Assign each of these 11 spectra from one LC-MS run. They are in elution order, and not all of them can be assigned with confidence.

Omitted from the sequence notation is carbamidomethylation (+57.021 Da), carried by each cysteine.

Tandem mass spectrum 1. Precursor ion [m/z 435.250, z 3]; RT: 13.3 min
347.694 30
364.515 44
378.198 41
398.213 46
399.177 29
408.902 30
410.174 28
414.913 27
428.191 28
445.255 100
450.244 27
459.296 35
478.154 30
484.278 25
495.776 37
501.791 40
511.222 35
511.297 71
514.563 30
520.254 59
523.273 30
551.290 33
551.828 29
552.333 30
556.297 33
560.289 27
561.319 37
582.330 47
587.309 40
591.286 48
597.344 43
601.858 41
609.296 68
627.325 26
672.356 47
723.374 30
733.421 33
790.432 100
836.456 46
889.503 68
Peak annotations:
m/z 459.30: y(4)
m/z 733.42: y(6) +HH
m/z 790.43: y(7) +G
m/z 889.50: y(8) +V
m/z 445.26: y(8)²⁺
m/z 501.79: y(9)²⁺ +I
m/z 601.86: y(11)²⁺ +TV
m/z 450.24: internal HQLA
Peptide: TTVIVGHHQLAK [0.98]
Formula: C58H98N18O16; From protein: Steroid 17-alpha-hydroxylase/17,20 lyase (CYP17A1, P05093); Protein's organism: Homo sapiens

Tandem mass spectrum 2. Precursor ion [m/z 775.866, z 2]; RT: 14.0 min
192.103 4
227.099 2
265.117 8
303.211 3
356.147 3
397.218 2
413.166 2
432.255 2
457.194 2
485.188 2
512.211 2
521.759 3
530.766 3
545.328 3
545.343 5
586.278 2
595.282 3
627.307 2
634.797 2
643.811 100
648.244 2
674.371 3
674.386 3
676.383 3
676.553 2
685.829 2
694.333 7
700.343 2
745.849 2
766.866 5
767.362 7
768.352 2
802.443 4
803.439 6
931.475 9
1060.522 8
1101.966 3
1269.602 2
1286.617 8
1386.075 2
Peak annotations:
m/z 303.21: y(2) +KR
m/z 432.26: y(3) +E
m/z 545.34: y(4) +L
m/z 674.39: y(5) +E
m/z 802.44: y(6) +Q
m/z 931.48: y(7) +E
m/z 1060.52: y(8) +E
m/z 530.77: y(8)²⁺
m/z 595.28: y(9)²⁺ +E
m/z 1286.62: y(10) +P
m/z 643.81: y(10)²⁺
m/z 694.33: y(11)²⁺ +T
m/z 265.12: b(2) +YT
m/z 521.76: y(8)-H2O²⁺
m/z 586.28: y(9)-H2O²⁺
m/z 1269.60: y(10)-NH3
m/z 634.80: y(10)-H2O²⁺
m/z 685.83: y(11)-NH3²⁺
m/z 766.87: p-H2O²⁺
m/z 767.36: p-NH3²⁺
m/z 457.19: internal TPEE
m/z 485.19: internal PEEE
Peptide: YTPEEEQELEKR [0.99]
Formula: C66H103N17O26; From protein: Protein ITPRID2 (ITPRID2, P28290); Protein's organism: Homo sapiens

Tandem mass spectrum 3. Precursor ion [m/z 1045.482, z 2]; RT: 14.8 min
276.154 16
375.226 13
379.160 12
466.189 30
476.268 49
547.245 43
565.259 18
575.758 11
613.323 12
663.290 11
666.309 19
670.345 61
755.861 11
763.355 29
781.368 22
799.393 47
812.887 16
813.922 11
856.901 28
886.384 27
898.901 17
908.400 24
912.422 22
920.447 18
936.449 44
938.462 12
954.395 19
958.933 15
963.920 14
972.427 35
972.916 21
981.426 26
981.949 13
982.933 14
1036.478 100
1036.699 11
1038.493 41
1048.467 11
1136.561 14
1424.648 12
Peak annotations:
m/z 276.15: y(2) +EK
m/z 375.23: y(3) +V
m/z 476.27: y(4) +T
m/z 613.32: y(5) +H
m/z 670.35: y(6) +G
m/z 799.39: y(7) +E
m/z 936.45: y(8) +H
m/z 1136.56: y(10) +VT
m/z 1424.65: y(12) +CQ
m/z 763.36: y(13)²⁺ +T
m/z 812.89: y(14)²⁺ +V
m/z 920.45: y(16)²⁺ +QS
m/z 379.16: b(3) +SYQ
m/z 466.19: b(4) +S
m/z 565.26: b(5) +V
m/z 666.31: b(6) +T
m/z 954.40: b(8) +CQ
m/z 972.43: b(17)²⁺
m/z 547.25: b(5)-H2O
m/z 898.90: b(16)-H2O²⁺
m/z 963.92: b(17)-NH3²⁺
m/z 1036.48: p-H2O²⁺
Peptide: SYQSVTCQVTHEGHTVEK [0.99]
Formula: C87H136N26O32S

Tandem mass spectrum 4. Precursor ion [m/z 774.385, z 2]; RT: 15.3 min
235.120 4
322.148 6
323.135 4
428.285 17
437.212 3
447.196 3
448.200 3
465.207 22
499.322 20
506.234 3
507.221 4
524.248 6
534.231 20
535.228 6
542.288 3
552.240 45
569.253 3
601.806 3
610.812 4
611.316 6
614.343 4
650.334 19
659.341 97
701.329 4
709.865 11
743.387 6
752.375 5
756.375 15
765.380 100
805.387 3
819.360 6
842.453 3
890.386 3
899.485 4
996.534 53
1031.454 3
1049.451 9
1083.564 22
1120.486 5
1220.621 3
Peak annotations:
m/z 428.29: y(4)
m/z 499.32: y(5) +A
m/z 614.34: y(6) +D
m/z 743.39: y(7) +E
m/z 842.45: y(8) +V
m/z 899.49: y(9) +G
m/z 996.53: y(10) +P
m/z 1083.56: y(11) +S
m/z 542.29: y(11)²⁺
m/z 1220.62: y(12) +H
m/z 610.81: y(12)²⁺
m/z 659.34: y(13)²⁺ +P
m/z 709.87: y(14)²⁺ +T
m/z 465.21: b(4)
m/z 552.24: b(5) +S
m/z 805.39: b(8) +PGV
m/z 1049.45: b(10) +ED
m/z 1120.49: b(11) +A
m/z 701.33: b(14)²⁺ +PIA
m/z 601.81: y(12)-H2O²⁺
m/z 650.33: y(13)-H2O²⁺
m/z 447.20: b(4)-H2O
m/z 534.23: b(5)-H2O
m/z 437.21: a(4)
m/z 524.25: a(5)
m/z 765.38: p-H2O²⁺
m/z 235.12: internal PH
m/z 322.15: internal PHS
m/z 569.25: internal PGVEDA
Peptide: ETPHSPGVEDAPIAK [0.99]
Formula: C67H106N18O24; From protein: LIM domain and actin-binding protein 1 (LIMA1, Q9UHB6); Protein's organism: Homo sapiens

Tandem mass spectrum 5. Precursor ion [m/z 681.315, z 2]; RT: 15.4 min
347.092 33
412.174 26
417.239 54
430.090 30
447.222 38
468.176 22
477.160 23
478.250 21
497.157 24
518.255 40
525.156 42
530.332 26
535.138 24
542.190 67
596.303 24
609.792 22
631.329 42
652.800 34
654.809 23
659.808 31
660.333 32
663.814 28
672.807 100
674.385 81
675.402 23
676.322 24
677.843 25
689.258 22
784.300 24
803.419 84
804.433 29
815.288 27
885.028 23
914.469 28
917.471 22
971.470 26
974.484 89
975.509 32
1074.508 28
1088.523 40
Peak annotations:
m/z 417.24: y(3) +LER
m/z 530.33: y(4) +L
m/z 674.39: y(6) +GS
m/z 803.42: y(7) +E
m/z 917.47: y(8) +N
m/z 974.48: y(9) +G
m/z 1088.52: y(10) +N
m/z 652.80: y(12)²⁺ +SE
m/z 542.19: b(6)-NH3
m/z 815.29: b(9)-NH3
m/z 672.81: p-NH3²⁺
Peptide: GSENGNEGSLLER [0.99]
Formula: C53H88N18O24; From protein: Protein PRRC2B (PRRC2B, Q5JSZ5); Protein's organism: Homo sapiens

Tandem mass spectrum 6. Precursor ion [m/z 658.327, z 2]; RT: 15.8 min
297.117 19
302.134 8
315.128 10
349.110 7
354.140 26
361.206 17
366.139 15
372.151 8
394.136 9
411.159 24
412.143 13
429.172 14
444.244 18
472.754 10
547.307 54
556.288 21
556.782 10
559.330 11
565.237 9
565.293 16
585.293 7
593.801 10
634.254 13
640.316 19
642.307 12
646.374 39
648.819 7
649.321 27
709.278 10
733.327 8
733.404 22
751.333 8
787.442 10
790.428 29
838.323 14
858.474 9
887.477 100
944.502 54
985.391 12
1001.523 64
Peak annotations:
m/z 361.21: y(3) +DVK
m/z 547.31: y(5) +SV
m/z 646.37: y(6) +V
m/z 733.40: y(7) +S
m/z 790.43: y(8) +G
m/z 887.48: y(9) +P
m/z 444.24: y(9)²⁺
m/z 944.50: y(10) +G
m/z 472.75: y(10)²⁺
m/z 1001.52: y(11) +G
m/z 565.29: y(12)²⁺ +Q
m/z 593.80: y(13)²⁺ +G
m/z 315.13: b(3) +EGQ
m/z 372.15: b(4) +G
m/z 429.17: b(5) +G
m/z 556.29: y(12)-H2O²⁺
m/z 556.78: y(12)-NH3²⁺
m/z 585.29: y(13)-NH3²⁺
m/z 297.12: b(3)-H2O
m/z 354.14: b(4)-H2O
m/z 411.16: b(5)-H2O
m/z 412.14: b(5)-NH3
m/z 565.24: b(7)-H2O
m/z 751.33: b(9)-H2O
m/z 649.32: p-H2O²⁺
m/z 302.13: internal SVD
Peptide: EGQGGPGSVSVDVK [0.99]
Formula: C54H90N16O22; From protein: Synemin (SYNM, O15061); Protein's organism: Homo sapiens

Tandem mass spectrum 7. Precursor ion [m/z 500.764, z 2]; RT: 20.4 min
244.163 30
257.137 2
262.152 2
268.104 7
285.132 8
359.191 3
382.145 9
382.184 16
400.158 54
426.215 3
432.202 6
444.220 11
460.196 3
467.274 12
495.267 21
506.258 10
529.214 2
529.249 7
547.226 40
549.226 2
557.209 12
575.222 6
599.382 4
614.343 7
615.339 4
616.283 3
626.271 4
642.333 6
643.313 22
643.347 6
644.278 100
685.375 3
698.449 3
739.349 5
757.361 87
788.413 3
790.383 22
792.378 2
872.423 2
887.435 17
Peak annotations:
m/z 244.16: y(2) +PK
m/z 359.19: y(3) +D
m/z 506.26: y(4) +F
m/z 643.31: y(5) +H
m/z 790.38: y(6) +F
m/z 887.44: y(7) +P
m/z 444.22: y(7)²⁺
m/z 495.27: b(4)
m/z 642.33: b(5) +F
m/z 757.36: b(6) +D
m/z 739.35: b(6)-H2O
m/z 467.27: a(4)
m/z 614.34: a(5)
m/z 257.14: internal FH-CO
m/z 285.13: internal FH
m/z 382.18: internal PFH
m/z 400.16: internal HFD
m/z 432.20: internal FHF
m/z 529.25: internal PFHF
m/z 547.23: internal FHFD
m/z 644.28: internal PFHFD
Peptide: LPFHFDPK [0.99]
Formula: C50H69N11O11; From protein: Unconventional myosin-Vb (MYO5B, Q9ULV0); Protein's organism: Homo sapiens

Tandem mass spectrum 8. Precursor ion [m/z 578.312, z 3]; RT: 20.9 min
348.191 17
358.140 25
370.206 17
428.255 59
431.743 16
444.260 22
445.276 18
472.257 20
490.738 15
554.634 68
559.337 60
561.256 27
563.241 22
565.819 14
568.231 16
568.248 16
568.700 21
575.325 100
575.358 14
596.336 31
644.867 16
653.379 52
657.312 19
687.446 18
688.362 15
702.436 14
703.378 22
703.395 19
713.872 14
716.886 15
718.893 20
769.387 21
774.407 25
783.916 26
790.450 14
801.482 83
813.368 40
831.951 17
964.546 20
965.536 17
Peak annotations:
m/z 559.34: y(5)
m/z 687.45: y(6) +K
m/z 801.48: y(8) +GG
m/z 964.55: y(9) +Y
m/z 596.34: y(11)²⁺ +NL
m/z 554.63: y(15)³⁺
m/z 769.39: b(7)
m/z 774.41: y(14)-NH3²⁺
m/z 358.14: internal PEM
m/z 472.26: internal MINL
Peptide: APEMINLYGGKPITTK [0.90]
Formula: C78H129N19O23S; From protein: BMP-2-inducible protein kinase (BMP2K, Q9NSY1); Protein's organism: Homo sapiens

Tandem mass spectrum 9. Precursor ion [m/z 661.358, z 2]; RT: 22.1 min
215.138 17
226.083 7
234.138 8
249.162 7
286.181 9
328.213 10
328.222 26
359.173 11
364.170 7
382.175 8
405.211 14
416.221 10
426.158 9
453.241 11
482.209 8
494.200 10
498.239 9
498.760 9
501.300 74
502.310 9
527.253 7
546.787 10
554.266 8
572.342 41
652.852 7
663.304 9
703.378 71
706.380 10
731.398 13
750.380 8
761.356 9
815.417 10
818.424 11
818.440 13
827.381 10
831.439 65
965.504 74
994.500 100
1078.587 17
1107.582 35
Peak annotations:
m/z 501.30: y(5)
m/z 572.34: y(6) +A
m/z 703.38: y(7) +M
m/z 831.44: y(8) +Q
m/z 416.22: y(8)²⁺
m/z 994.50: y(9) +Y
m/z 1107.58: y(10) +I
m/z 215.14: b(2) +TL
m/z 328.22: b(3) +I
m/z 750.38: b(6) +YQM
m/z 652.85: p-NH3²⁺
m/z 405.21: internal IYQ
Peptide: TLIYQMAPAVSK [0.99]
Formula: C60H100N14O17S; From protein: Adenomatous polyposis coli protein (APC, P25054); Protein's organism: Homo sapiens
Likely co-fragmented peptide: NMLFSGTNIAAGK (2+), giving b(3) 359.17, y(8) 731.40, y(10) 965.50, y(11) 1078.59

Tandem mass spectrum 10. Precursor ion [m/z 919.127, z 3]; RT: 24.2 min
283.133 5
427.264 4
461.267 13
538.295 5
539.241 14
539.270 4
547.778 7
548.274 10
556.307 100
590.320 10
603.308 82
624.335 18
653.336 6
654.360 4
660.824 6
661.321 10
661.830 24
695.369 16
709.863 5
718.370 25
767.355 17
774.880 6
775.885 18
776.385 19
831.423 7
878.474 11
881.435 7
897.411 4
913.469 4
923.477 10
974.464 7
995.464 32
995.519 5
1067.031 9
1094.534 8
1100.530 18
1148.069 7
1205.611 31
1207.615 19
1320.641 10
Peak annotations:
m/z 461.27: y(4)
m/z 624.34: y(5) +Y
m/z 695.37: y(6) +A
m/z 923.48: y(8) +DL
m/z 1205.61: y(11) +PNA
m/z 603.31: y(11)²⁺
m/z 1320.64: y(12) +D
m/z 660.82: y(12)²⁺
m/z 774.88: y(14)²⁺ +DL
m/z 831.42: y(15)²⁺ +I
m/z 1100.53: y(20)²⁺
m/z 427.26: b(4)
m/z 556.31: b(5) +E
m/z 878.47: b(8) +PPQ
m/z 1094.53: b(10) +TD
m/z 547.78: b(10)²⁺
m/z 1207.62: b(11) +I
m/z 661.83: b(12)²⁺ +D
m/z 718.37: b(13)²⁺ +L
m/z 775.89: b(14)²⁺ +D
m/z 881.44: b(16)²⁺ +PN
m/z 974.46: b(18)²⁺ +AD
m/z 1148.07: b(21)²⁺ +LAY
m/z 538.30: b(5)-H2O
m/z 539.27: b(10)-NH3²⁺
m/z 709.86: b(13)-NH3²⁺
m/z 913.47: p-NH3³⁺
m/z 539.24: internal PPQTD
m/z 661.32: y(12)²⁺ isotope
m/z 776.39: b(14)²⁺ isotope
Peptide: KVQAEPPQTDIDLDPNADLAYNSLK [0.99]
Formula: C120H191N31O43; From protein: Unconventional myosin-Vb (MYO5B, Q9ULV0); Protein's organism: Homo sapiens

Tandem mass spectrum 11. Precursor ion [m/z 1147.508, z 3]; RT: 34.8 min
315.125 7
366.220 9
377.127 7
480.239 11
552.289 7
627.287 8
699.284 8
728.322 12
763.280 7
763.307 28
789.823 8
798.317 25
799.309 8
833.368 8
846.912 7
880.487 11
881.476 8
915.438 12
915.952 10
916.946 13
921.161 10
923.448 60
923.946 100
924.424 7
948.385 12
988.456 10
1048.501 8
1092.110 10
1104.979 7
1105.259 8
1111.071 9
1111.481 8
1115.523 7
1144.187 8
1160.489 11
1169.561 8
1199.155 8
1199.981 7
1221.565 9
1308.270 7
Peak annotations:
m/z 480.24: y(4)
m/z 627.29: y(5) +M[Oxidation]
m/z 728.32: y(6) +T
m/z 988.46: y(8) +FL
m/z 923.45: y(16)²⁺
m/z 833.37: b(7)
m/z 948.39: b(8) +D
m/z 377.13: internal MMN
m/z 923.95: y(16)²⁺ isotope
Peptide: NPTDEYLDAMMNEAPGPINFTMFLTM[Oxidation]FGEK [0.55]; something unlisted [0.45]

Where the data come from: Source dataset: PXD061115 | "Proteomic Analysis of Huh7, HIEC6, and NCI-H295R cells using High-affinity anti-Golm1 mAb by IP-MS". Material from Homo sapiens was analysed. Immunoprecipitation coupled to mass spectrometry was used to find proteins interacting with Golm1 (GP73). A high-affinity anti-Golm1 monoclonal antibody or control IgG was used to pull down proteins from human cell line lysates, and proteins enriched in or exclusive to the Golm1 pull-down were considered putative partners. Cell lysates immunoprecipitated with anti-Golm1 mAb or IgG on beads, eluted, digested for proteomics; LC-MS/MS on Bruker timsTOF. The sample: strain: NCI-H295R; treatment: control IgG pull-down; extract: immunoprecipitation. Protein cleavage by trypsin. Note that the instrument was Bruker Daltonics timsTOF series.